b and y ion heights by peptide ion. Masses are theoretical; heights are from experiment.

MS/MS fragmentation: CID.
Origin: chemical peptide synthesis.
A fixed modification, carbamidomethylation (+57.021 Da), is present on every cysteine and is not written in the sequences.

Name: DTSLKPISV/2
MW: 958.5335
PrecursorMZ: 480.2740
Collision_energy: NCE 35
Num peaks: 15
205.118 57 y2
217.082 39 b2
304.114 6 b3
372.237 12 y7++
415.255 34 y4
417.198 27 b4
421.735 14 b8++
422.761 15 y8++
543.350 62 y5
545.293 19 b5
656.434 29 y6
743.466 100 y7
755.430 86 b7
842.462 66 b8
844.514 10 y8

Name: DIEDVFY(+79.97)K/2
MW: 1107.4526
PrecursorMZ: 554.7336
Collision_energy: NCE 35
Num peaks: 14
229.118 19 b2
358.161 15 b3
376.157 3 y5++
390.142 18 y2
440.678 24 y6++
473.188 17 b4
497.220 9 y7++
537.211 100 y3
572.256 23 b5
636.279 14 y4
719.325 9 b6
751.306 71 y5
880.349 80 y6
962.354 7 b7

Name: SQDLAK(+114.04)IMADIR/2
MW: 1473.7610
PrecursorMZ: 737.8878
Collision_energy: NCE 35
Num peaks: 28
216.098 3 b2
288.203 97 y2
331.125 26 b3
403.230 28 y3
435.738 1 b7++
444.209 10 b4
474.267 48 y4
480.768 7 y7++
501.258 2 b8++
515.246 19 b5
516.287 8 y8++
572.829 15 y9++
594.290 6 b10++
605.308 100 y5
630.342 34 y10++
650.832 4 b11++
694.372 11 y11++
718.392 98 y6
757.384 32 b6
870.468 46 b7
960.530 67 y7
1001.508 37 b8
1031.567 53 y8
1072.546 30 b9
1144.651 12 y9
1187.573 55 b10
1259.678 20 y10
1300.657 21 b11